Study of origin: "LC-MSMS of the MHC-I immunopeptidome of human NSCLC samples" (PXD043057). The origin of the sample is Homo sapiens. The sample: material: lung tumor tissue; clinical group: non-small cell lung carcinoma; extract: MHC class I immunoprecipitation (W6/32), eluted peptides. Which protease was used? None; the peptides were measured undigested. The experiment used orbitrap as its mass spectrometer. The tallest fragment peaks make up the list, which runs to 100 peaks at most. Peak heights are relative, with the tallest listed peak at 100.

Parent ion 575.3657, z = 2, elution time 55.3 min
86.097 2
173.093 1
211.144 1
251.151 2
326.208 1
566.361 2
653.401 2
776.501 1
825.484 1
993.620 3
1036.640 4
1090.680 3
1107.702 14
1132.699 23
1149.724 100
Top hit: RPRIPRELL
Estimated confidence: 0.90
Alternative assignments: LKPLNIPELL (0.05)
Modified residues: none; Calculated monoisotopic mass: 1148.7142 Da; Bonds covered: 2 of 8; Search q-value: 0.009; From protein: Thiosulfate sulfurtransferase/rhodanese-like domain-containing protein 2 (TSTD2, Q5T7W7); Protein positions: 485-493
Peak assignments under the best match: {"prec+": 1149.724, "y8+": 993.620, "prec-H2O++": 566.361, "L/I immonium": 86.097, "b6+": 776.501}